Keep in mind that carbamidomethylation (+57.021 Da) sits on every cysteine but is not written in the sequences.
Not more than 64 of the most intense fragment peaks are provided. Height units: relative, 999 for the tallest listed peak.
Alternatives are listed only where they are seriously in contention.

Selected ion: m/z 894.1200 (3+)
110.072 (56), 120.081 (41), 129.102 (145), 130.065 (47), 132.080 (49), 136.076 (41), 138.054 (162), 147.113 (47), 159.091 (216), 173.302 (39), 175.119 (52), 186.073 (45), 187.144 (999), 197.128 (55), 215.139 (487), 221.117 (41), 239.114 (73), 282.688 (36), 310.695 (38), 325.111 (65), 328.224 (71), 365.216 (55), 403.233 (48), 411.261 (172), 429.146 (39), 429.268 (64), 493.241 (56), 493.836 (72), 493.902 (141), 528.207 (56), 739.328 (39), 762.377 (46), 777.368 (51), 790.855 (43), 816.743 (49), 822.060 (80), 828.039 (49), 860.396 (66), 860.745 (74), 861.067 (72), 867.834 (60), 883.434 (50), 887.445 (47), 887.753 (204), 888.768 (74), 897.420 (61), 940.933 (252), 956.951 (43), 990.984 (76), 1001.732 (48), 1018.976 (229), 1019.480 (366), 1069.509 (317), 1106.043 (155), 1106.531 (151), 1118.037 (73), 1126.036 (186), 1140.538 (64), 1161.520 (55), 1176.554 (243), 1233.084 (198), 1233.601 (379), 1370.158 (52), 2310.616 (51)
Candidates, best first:
1) TILTLTGVSTLGDVKNNQESDCVSK via the M+1 peak	0.90
Modified residues: only the fixed ones
Molecular formula: C111H191N31O43S
Source protein: Glycerol-3-phosphate phosphatase (PGP, A6NDG6)
Measured neutral mass: 2679.338 Da (M+1 peak)
Residues the ladder does not order: T1-I2, G7-V8, T10-D21, C22-S24
Fragment matches: y1+ 147.113, y4+ 493.241, y16++ 897.420, y17++ 940.933, y19++ 1018.976, y20++ 1069.509, y21++ 1126.036, y22++ 1176.554, b2+ 215.139, b3+ 328.224, b4+ 429.268, y1-H2O+ 129.102, b2-H2O+ 197.128, b4-H2O+ 411.261, a2+ 187.144, y19++ isotope 1019.480

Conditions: Sample from Homo sapiens. Proteolysis: trypsin. Ion dissociation was performed by HCD.